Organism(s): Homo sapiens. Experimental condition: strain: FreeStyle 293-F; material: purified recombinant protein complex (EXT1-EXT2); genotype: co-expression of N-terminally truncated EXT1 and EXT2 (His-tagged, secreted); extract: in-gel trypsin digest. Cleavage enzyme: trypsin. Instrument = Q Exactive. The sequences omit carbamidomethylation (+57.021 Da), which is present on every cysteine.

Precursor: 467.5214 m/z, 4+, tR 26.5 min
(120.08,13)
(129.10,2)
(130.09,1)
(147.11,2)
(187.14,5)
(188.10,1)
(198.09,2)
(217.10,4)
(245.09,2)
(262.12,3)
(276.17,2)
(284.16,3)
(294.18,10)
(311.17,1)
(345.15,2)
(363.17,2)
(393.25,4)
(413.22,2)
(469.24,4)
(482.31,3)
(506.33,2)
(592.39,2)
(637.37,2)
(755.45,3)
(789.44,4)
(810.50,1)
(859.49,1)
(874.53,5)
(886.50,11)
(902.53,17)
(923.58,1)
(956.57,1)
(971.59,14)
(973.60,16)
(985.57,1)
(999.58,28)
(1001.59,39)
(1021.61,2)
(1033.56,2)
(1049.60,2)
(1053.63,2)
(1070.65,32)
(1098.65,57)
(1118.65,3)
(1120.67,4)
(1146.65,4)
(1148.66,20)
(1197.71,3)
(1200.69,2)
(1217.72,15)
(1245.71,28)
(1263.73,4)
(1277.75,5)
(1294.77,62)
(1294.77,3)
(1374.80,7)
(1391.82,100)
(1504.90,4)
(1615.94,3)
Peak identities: 147.11 y1+ +K, 294.18 y2+ +F, 393.25 y3+ +V, 506.33 y4+ +L, 637.37 y5+ +M, 1197.71 y9+, 1294.77 y10+ +P, 1391.82 y11+ +P, 1504.90 y12+ +I, 262.12 b2+ +FN, 363.17 b3+ +T, 129.10 y1-H2O+, 130.09 y1-NH3+, 276.17 y2-H2O+, 1277.75 y10-NH3+, 1374.80 y11-NH3+, 245.09 b2-NH3+, 345.15 b3-H2O+, 592.39 int PPLRK, 755.45 int PPLRKY, 789.44 int PLRKYM, 120.08 imm(F)
Proposed peptide: FNTIPPLRKYMLVFK
Chance of being right: 0.99
Molecular formula: C91H143N21O19S; Calculated monoisotopic mass: 1866.0590 Da; Precursor mass error: -1.3 ppm; Backbone bonds with an ion: 10 of 14; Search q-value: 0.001; Order taken from the database: F1-N2, L7-Y10